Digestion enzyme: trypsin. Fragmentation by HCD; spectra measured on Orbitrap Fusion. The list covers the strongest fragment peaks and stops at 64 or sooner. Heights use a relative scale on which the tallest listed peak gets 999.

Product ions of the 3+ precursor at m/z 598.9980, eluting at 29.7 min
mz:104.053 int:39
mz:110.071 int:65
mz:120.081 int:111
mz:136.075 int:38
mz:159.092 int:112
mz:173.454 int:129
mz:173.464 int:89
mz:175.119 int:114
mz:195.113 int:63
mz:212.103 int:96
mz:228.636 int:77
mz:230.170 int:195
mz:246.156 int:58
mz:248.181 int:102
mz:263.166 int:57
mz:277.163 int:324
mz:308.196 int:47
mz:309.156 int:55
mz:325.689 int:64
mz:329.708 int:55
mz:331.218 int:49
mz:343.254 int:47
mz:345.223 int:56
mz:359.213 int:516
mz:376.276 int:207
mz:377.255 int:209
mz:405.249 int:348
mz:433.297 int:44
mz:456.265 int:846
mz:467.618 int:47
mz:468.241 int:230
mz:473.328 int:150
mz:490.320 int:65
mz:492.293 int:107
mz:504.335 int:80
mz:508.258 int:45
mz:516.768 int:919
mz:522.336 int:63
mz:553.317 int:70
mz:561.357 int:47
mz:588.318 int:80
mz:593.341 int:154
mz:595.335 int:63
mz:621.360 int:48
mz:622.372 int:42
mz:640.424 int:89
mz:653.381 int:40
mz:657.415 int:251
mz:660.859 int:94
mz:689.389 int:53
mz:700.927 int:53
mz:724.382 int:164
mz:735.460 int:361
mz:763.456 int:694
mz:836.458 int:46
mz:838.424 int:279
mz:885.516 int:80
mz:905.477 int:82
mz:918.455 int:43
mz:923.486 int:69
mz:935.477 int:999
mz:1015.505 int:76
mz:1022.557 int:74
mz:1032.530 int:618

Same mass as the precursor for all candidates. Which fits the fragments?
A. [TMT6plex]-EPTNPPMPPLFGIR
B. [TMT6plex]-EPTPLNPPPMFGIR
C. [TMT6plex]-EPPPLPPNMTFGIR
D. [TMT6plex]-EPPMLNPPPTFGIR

C
Counting the matched b and y ions gives 5 for A, 5 for B, 14 for C and 7 for D.

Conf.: 0.99
Fragment matches:
y1	175.119
y3	345.223
y4	492.293
y5	593.341
y6	724.382
y7	838.424
y8	935.477
y8 2+	468.241
y9	1032.530
y9 2+	516.768
b1	359.213
b2	456.265
b3	553.317
b5	763.456
y8-NH3	918.455
y9-NH3	1015.505
y9-NH3 2+	508.258
a1	331.218
a5	735.460
int(PP)	195.113
int(PN)	212.103
int(PPL)	308.196
int(PPN)	309.156
int(PPPL)	405.249
Imm-M	104.053
Imm-F	120.081
cleaved tag	230.170